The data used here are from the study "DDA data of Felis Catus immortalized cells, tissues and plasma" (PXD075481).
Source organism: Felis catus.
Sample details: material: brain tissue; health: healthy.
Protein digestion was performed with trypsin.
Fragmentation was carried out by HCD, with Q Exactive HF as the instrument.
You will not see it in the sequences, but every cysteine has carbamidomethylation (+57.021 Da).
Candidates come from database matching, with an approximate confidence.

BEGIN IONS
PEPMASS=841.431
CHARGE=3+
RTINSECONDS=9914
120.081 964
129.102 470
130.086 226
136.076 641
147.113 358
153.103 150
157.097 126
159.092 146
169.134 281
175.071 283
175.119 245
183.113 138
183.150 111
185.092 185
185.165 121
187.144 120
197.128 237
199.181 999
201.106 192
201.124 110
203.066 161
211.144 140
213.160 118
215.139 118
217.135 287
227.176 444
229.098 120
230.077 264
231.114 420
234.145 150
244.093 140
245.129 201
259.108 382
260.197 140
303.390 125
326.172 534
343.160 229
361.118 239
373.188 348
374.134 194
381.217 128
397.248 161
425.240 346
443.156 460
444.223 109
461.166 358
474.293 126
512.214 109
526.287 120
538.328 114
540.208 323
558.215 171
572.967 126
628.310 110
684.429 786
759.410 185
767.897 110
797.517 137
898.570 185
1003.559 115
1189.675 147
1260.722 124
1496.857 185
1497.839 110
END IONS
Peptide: QFDSPMPSPFQAGSFTLPLDVIK
Est. probability: 0.90
Alternative assignments: n/a
Theoretical neutral mass: 2521.2563 Da
Share of listed intensity explained: 40%
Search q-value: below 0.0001
Source protein: Microtubule-associated protein (MAP2, A0ABI7YUH5)
Fragment assignments: Imm-F at 120.081, y6 at 684.429, int PLD at 326.172, y1-H2O at 129.102, b2-NH3 at 259.108, b4-NH3 at 461.166, y1 at 147.113, int PFQ at 373.188, int PLDV at 425.240, y1-NH3 at 130.086, b3-NH3 at 374.134, y8 at 898.570, b5-NH3 at 558.215, y11 at 1189.675, y2 at 260.197, y7 at 797.517, y4 at 474.293, y12 at 1260.722, int PLDVI at 538.328, int PSPFQA at 628.310, int PFQA at 444.223